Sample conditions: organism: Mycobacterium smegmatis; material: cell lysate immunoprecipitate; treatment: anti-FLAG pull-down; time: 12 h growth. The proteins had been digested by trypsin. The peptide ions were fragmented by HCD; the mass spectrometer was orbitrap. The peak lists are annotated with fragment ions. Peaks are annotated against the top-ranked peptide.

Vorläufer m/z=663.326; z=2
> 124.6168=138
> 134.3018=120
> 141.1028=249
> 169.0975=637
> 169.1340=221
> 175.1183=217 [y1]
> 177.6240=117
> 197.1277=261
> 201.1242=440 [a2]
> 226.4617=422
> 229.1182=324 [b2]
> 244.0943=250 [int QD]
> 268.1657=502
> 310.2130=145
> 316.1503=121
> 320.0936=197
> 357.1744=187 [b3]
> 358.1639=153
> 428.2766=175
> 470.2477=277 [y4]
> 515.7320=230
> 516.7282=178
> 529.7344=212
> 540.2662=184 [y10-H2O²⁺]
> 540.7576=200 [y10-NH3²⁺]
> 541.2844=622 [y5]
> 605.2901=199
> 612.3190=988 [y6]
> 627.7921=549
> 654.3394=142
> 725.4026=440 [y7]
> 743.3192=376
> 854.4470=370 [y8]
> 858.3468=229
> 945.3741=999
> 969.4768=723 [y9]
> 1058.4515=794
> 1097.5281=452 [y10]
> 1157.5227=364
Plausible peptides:
  VEQDELAAASHR, 0.99
Chemical formula: C54H88N18O21 | Bonds covered: 8 of 11